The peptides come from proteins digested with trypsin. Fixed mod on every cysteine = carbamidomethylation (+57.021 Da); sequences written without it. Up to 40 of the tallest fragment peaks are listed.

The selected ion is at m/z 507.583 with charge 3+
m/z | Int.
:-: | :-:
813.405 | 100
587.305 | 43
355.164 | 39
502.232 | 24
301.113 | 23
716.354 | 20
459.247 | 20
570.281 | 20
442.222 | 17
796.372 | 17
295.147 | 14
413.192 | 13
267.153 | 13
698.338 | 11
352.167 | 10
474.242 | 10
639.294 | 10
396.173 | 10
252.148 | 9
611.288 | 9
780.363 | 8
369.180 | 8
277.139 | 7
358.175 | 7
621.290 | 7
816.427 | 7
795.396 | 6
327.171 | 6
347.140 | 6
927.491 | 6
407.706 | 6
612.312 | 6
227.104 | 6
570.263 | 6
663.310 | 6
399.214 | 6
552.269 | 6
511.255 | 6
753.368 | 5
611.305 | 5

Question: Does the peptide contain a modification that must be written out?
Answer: None to report.

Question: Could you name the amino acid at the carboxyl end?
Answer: Arginine, i.e. R.

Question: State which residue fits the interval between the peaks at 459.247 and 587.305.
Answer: Gap: 128.058 | Match: glutamine (Q) | Residue mass: 128.059

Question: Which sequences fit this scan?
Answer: FFGENLPEQFHR
Match probability: 99%

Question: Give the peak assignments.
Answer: internal PE (227.104), a2+ (267.153), b2-H2O+ (277.139), b2+ (295.147), internal GEN (301.113), b3+ (352.167), internal PEQ (355.164), internal QFH (413.192), y3-NH3+ (442.222), y3+ (459.247), internal PEQF (502.232), y4-NH3+ (570.281), y4+ (587.305), internal PEQFH (639.294), y5-H2O+ (698.338), y5+ (716.354), y6-H2O+ (795.396), y6-NH3+ (796.372), y6+ (813.405)

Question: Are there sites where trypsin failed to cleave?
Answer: Count: 0.